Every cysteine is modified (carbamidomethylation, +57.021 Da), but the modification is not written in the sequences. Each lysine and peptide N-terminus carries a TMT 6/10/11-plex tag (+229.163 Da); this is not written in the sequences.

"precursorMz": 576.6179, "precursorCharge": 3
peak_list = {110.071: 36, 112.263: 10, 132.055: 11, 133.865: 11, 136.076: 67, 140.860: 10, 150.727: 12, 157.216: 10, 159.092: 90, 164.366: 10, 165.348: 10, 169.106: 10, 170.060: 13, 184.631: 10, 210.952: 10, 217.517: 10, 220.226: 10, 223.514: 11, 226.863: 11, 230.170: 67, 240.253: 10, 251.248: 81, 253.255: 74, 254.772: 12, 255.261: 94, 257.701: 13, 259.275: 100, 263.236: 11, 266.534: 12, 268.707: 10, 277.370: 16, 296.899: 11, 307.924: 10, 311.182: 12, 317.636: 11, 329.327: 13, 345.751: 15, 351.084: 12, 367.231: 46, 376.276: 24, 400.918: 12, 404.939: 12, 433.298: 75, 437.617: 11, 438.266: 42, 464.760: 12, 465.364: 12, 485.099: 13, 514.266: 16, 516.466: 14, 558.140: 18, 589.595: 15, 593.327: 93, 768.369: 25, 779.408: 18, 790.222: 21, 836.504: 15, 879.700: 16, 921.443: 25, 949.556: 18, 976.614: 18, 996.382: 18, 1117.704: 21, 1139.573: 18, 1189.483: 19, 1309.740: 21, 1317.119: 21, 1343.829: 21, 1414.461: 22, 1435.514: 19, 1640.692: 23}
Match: HACTSYWCGK (prob. 99%)
Modifications: only the fixed ones | Molecular formula: C70[13C]8H116N18[15N]2O20S2 | Theoretical neutral mass: 1726.8325 Da | Intensity explained: 34% | Cleavages seen: 6 of 9 | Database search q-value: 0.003 | Specificity: one end was not made by the enzyme | Order taken from the database: C3-Y6
Peak labels:
m/z 376.276: y1
m/z 433.298: y2
m/z 593.327: y3
m/z 779.408: y4
m/z 367.231: b1
m/z 438.266: b2
m/z 768.369: b5-H2O
m/z 110.071: immonium H
m/z 136.076: immonium Y
m/z 159.092: immonium W
m/z 230.170: cleaved tag

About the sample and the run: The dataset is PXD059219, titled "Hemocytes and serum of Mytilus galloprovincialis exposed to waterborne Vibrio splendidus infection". The sample analysed here came from Mytilus galloprovincialis. Sample conditions: run type: fraction series; material: hemocytes; tmt mix: 5 control and 5 Vibrio splendidus infected pools; fraction: high pH fraction 6. Digestion was done with trypsin. Mass spectrometer: LTQ Orbitrap Elite.